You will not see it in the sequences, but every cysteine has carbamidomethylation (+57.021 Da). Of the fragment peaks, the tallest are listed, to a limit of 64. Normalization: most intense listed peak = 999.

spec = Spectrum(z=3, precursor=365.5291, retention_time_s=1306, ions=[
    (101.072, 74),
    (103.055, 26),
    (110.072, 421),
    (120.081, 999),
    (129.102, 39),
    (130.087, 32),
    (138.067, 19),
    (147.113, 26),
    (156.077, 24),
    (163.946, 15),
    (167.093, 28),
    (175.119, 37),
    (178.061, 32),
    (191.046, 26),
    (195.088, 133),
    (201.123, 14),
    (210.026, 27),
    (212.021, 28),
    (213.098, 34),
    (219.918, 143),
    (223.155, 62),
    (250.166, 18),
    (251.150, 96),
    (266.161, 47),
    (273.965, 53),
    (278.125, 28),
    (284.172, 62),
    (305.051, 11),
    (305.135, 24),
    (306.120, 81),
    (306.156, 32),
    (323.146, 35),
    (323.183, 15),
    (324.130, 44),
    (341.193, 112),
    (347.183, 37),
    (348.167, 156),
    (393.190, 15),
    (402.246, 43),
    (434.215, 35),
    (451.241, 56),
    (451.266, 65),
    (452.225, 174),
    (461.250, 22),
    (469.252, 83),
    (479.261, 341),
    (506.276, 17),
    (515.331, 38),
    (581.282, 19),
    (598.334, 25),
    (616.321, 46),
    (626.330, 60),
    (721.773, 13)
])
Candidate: HLDLFQGHK (very high)
Mods: none; Molecular formula: C50H75N15O13; Precursor mass error: -1.3 ppm; Share of listed intensity explained: 78%; Bonds covered: 6 of 8; Species: Homo sapiens
Fragment annotation: 147.11 = y1 | 284.17 = y2 | 341.19 = y3 | 469.25 = y4 | 616.32 = y5 | 251.15 = b2 | 479.26 = b4 | 626.33 = b5 | 129.10 = y1-H2O | 130.09 = y1-NH3 | 266.16 = y2-H2O | 323.18 = y3-H2O | 451.24 = y4-H2O | 452.23 = y4-NH3 | 348.17 = b3-H2O | 461.25 = b4-H2O | 223.16 = a2 | 451.27 = a4 | 598.33 = a5 | 167.09 = int(GH-CO) | 195.09 = int(GH) | 323.15 = int(QGH) | 101.07 = imm Q | 110.07 = imm H | 120.08 = imm F

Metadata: Sample source (organism): Homo sapiens. Conditions of this sample: strain: U2OS; material: cells; method: Q Exactive HF. Proteins were cut into peptides with trypsin. Fragmentation type: HCD.